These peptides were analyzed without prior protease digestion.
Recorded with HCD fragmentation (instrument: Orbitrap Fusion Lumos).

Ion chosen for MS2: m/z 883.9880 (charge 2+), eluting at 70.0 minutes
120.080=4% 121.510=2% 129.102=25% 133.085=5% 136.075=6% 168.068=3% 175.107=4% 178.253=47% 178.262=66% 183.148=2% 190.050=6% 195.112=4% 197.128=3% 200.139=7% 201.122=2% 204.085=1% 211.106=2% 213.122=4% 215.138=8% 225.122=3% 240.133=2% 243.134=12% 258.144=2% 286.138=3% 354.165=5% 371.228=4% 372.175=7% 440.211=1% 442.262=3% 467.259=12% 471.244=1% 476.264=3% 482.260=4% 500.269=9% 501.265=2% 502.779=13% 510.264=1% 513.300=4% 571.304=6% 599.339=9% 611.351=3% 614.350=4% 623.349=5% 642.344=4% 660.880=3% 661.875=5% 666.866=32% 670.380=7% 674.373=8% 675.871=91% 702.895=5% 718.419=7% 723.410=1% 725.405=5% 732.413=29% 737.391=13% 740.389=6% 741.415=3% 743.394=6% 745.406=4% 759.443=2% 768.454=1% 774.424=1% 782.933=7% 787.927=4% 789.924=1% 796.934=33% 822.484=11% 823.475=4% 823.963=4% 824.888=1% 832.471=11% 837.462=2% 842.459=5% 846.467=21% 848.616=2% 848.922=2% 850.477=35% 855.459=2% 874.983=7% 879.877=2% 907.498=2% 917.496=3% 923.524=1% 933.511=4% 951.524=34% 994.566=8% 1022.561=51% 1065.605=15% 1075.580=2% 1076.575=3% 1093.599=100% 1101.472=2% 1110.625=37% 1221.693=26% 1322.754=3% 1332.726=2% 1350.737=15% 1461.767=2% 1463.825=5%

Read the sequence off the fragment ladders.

Since the precursor at m/z 883.9880 has charge 2+, its neutral mass is 1765.961 Da.

y-ion series, C-terminus onward, starting at 19.018 (water plus a proton):
y? 175.107: +156.089 = a gap, perhaps R, or G + V
y? 674.373: +499.266 = a gap that this step does not resolve
y? 745.406: +71.033 = A
y? 917.496: +172.090 = a gap, perhaps A + T
End of the y ladder to MH+: 849.47 = a gap that this step does not resolve

Take a proton (1.007) as the start and read the b series from the N-terminus:
b? 225.122: +224.115 = a gap that this step does not resolve
b? 510.264: +285.142 = a gap, perhaps E + R, or V + W
b? 623.349: +113.085 = L/I
b? 737.391: +114.042 = N
b? 850.477: +113.086 = L/I
b? 951.524: +101.047 = T
b? 1022.561: +71.037 = A
b? 1093.599: +71.038 = A
b? 1221.693: +128.094 = K
b? 1350.737: +129.044 = E
b? 1463.825: +113.088 = L/I
Last b ion to whole peptide (MH+, less water): 285.13 = a gap, perhaps E + R, or V + W

From b 1463.825, y 175.107 and the neutral mass: 129.04 = E

That gives {224.115}{285.142}LNLTAAKELE{156.089}; these steps do not settle the rest. Each L may be isoleucine.

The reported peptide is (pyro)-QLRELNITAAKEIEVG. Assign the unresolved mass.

Gap 224.115 -> (pyro)-QL (224.116)
Gap 285.142 -> RE (285.144)
Gap 156.089 -> VG (156.090)
Calculated mass 1765.957 Da; observed 1765.961 Da.

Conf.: confident
Peak annotations: 175.107 [y2], 197.128 [a2], 200.139 [int AK], 215.138 [int IT], 225.122 [b2], 240.133 [int KE-H2O], 243.134 [int EL], 258.144 [int KE], 286.138 [y3-H2O], 354.165 [int EIE-H2O], 371.228 [int KEI], 372.175 [int EIE], 442.262 [int LNIT], 467.259 [b8-H2O 2+], 471.244 [int EIEV], 476.264 [b8 2+], 500.269 [int KEIE], 502.779 [b9-H2O 2+], 510.264 [b4], 611.351 [b11 2+], 623.349 [b5], 666.866 [b12-H2O 2+], 674.373 [y6], 675.871 [b12 2+], 723.410 [b13-H2O 2+], 732.413 [b13 2+], 737.391 [b6], 745.406 [y7], 787.927 [b14-H2O 2+], 796.934 [b14 2+], 822.484 [a7], 832.471 [b7-H2O], 837.462 [b15-H2O 2+], 846.467 [b15 2+], 850.477 [b7], 874.983 [prec-H2O 2+], 917.496 [y9], 923.524 [a8], 933.511 [b8-H2O], 951.524 [b8], 994.566 [a9], 1022.561 [b9], 1065.605 [a10], 1075.580 [b10-H2O], 1076.575 [b10-NH3], 1093.599 [b10], 1221.693 [b11], 1332.726 [b12-H2O], 1350.737 [b12], 1463.825 [b13]